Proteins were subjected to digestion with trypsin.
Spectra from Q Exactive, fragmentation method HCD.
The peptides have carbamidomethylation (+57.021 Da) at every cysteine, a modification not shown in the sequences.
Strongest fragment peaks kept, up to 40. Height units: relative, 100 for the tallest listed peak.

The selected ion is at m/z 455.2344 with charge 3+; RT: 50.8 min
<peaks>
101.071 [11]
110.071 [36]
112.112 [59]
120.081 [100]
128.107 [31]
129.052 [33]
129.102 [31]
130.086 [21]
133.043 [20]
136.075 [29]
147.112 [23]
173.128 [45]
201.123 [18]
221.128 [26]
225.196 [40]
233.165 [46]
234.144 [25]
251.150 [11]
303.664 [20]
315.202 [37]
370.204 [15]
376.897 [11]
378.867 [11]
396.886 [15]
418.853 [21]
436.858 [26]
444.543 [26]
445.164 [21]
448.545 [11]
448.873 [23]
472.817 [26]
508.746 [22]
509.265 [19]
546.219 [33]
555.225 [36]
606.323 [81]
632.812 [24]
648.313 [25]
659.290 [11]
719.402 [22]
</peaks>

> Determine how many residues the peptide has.
Residues: 11.

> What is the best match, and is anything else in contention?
{"VTFCHLPFQSK": "99%"}

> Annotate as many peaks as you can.
Imm-Q (101.071) | Imm-H (110.071) | Imm-F (120.081) | y1-H2O (129.102) | y1-NH3 (130.086) | Imm-C(cam) (133.043) | y1 (147.112) | a2 (173.128) | b2 (201.123) | y2 (234.144) | y5 2+ (303.664) | internal FCH (445.164) | y8 2+ (508.746) | y4 (509.265) | y5 (606.323) | y10 2+ (632.812) | y6 (719.402)